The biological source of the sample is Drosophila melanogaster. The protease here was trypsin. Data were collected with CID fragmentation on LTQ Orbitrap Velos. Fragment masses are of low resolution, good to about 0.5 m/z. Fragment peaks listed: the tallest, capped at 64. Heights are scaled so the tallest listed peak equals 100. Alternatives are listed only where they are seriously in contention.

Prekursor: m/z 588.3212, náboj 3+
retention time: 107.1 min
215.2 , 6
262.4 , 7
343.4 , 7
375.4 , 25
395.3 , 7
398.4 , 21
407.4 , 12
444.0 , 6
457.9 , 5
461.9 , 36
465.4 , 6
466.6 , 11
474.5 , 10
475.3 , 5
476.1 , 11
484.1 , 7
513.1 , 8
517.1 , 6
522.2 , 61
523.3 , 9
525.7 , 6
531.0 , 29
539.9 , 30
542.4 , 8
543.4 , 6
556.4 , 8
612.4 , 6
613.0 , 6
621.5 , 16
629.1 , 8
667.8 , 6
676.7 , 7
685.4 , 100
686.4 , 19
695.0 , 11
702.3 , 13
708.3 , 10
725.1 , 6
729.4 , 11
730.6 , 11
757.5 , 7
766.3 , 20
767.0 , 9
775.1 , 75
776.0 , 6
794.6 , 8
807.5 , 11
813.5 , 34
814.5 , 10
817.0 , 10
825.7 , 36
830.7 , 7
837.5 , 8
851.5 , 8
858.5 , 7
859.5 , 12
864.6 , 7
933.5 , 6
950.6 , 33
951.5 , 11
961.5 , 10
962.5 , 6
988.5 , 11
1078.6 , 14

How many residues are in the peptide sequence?
Peptide length = 15 residues.

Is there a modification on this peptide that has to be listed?
No reportable modification.

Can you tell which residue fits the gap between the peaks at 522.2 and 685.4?
The interval measures 163.2 and matches tyrosine (Y), residue mass 163.1.

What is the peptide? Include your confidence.
1. ITTIHLDGVQYFISR (prob. 0.99)

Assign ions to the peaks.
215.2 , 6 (b2)
262.4 , 7 (?)
343.4 , 7 (y5^2)
375.4 , 25 (y3)
395.3 , 7 (?)
398.4 , 21 (?)
407.4 , 12 (y6^2)
444.0 , 6 (?)
457.9 , 5 (?)
461.9 , 36 (?)
465.4 , 6 (?)
466.6 , 11 (?)
474.5 , 10 (?)
475.3 , 5 (?)
476.1 , 11 (b9^2)
484.1 , 7 (?)
513.1 , 8 (?)
517.1 , 6 (?)
522.2 , 61 (y4)
523.3 , 9 (y4 M+1)
525.7 , 6 (?)
531.0 , 29 (b10-H2O^2)
539.9 , 30 (b10^2)
542.4 , 8 (?)
543.4 , 6 (?)
556.4 , 8 (?)
612.4 , 6 (b11-H2O^2)
613.0 , 6 (?)
621.5 , 16 (b11^2)
629.1 , 8 (?)
667.8 , 6 (y11^2)
676.7 , 7 (?)
685.4 , 100 (y5)
686.4 , 19 (y5 M+1)
695.0 , 11 (b12^2)
702.3 , 13 (?)
708.3 , 10 (?)
725.1 , 6 (?)
729.4 , 11 (?)
730.6 , 11 (?)
757.5 , 7 (?)
766.3 , 20 (?)
767.0 , 9 (?)
775.1 , 75 (y13^2)
776.0 , 6 (?)
794.6 , 8 (?)
807.5 , 11 (?)
813.5 , 34 (y6)
814.5 , 10 (y6 M+1)
817.0 , 10 (?)
825.7 , 36 (y14^2)
830.7 , 7 (?)
837.5 , 8 (?)
851.5 , 8 (b8)
858.5 , 7 (?)
859.5 , 12 (?)
864.6 , 7 (?)
933.5 , 6 (?)
950.6 , 33 (b9)
951.5 , 11 (b9 M+1)
961.5 , 10 (?)
962.5 , 6 (?)
988.5 , 11 (?)
1078.6 , 14 (b10)

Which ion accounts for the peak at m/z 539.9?
m/z 539.9 is identified as b10^2, representing the first 10 residues (ITTIHLDGVQ), charge 2+.